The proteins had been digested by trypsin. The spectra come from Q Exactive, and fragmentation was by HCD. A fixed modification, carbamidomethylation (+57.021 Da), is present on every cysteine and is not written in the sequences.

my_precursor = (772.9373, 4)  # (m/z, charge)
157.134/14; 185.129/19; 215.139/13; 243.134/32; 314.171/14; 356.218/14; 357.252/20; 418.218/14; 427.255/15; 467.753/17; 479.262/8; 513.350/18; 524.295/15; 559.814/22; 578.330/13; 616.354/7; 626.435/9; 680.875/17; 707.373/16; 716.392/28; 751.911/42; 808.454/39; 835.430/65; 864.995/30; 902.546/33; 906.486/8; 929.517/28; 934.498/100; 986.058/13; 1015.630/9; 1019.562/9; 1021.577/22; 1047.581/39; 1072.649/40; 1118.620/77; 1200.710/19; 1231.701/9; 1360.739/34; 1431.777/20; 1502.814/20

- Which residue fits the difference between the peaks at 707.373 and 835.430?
  Measured gap 128.057 versus residue mass 128.059: a match to glutamine (Q).

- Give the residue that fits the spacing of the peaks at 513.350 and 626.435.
  Taking the difference yields 113.085, in agreement with leucine or isoleucine (L/I), residue mass 113.084.

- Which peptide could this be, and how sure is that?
  VIEHVEQVLAIELLAACQGIEFLRPLK, 99%

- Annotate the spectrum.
  934.498 (b_8), 1118.620 (b_10), 835.430 (b_7), 751.911 (y_13^2+), 1072.649 (y_9), 1047.581 (b_9), 808.454 (y_14^2+), 1360.739 (b_12), 902.546 (y_7), 243.134 (int IE), 864.995 (b_16^2+), 929.517 (y_16^2+), 716.392 (y_12^2+), 559.814 (b_10^2+), 1021.577 (y_18^2+), 1502.814 (y_13), 357.252 (y_3), 1431.777 (y_12), 185.129 (int LA), 1200.710 (y_10), 513.350 (y_4), 467.753 (b_8^2+), 680.875 (b_12^2+), 707.373 (b_6), 427.255 (int LAIE), 524.295 (b_9^2+), 314.171 (int AIE), 418.218 (b_7^2+), 157.134 (int LA-28), 356.218 (int IEL), 215.139 (int IE-28), 578.330 (b_5), 986.058 (y_17^2+), 1015.630 (y_8), 626.435 (y_5), 1231.701 (b_11), 479.262 (b_4), 616.354 (b_11^2+)

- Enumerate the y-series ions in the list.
  y3, y4, y5, y7, y8, y9, y10, y12, y13, y14, y16, y17 and y18.

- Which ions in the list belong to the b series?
  b4, b5, b6, b7, b8, b9, b10, b11, b12 and b16.

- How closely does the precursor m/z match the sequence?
  Referenced to the computed m/z of 772.9361, the error is +1.5 ppm.